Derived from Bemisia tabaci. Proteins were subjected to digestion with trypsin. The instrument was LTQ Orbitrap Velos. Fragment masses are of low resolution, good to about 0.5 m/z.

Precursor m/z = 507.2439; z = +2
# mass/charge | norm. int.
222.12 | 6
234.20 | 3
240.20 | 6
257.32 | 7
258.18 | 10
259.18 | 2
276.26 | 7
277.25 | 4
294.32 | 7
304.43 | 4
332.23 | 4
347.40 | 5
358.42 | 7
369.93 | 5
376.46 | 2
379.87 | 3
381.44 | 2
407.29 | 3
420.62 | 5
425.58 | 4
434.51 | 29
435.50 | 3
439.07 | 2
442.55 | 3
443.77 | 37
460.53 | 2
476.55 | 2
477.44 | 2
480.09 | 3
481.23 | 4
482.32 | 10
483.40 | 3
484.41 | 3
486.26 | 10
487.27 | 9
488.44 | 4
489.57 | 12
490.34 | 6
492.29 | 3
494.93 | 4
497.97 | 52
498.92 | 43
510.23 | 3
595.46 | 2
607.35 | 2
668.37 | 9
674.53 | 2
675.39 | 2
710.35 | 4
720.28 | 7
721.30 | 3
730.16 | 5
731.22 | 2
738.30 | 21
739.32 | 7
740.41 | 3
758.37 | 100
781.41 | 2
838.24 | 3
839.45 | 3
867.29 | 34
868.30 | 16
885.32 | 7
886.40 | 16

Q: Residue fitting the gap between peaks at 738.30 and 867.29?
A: The gap is 128.99, which matches glutamate (E), residue mass 129.04.

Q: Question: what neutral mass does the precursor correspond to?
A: 1012.473 Da = 2 × (m/z − 1.00728).

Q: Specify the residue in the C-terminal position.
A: That is lysine (K).

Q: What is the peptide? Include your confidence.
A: {"HRSEPMEK": "firm, 99%"}

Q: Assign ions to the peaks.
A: 258.18 -> y2-H2O, 407.29 -> y3, 434.51 -> b7++, 486.26 -> y4-H2O, 492.29 -> b4-H2O, 497.97 -> precursor-H2O++, 510.23 -> b4, 607.35 -> b5, 738.30 -> b6, 739.32 -> b6 M+1, 867.29 -> b7, 868.30 -> b7 M+1

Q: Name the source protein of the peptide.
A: Ribosomal protein L3 (BEMITA_LOCUS11336, A0A9P0AJ42), residues 357 to 364.

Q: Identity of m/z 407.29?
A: Identity of m/z 407.29: y3 - the last 3 residues (MEK), charge 1+.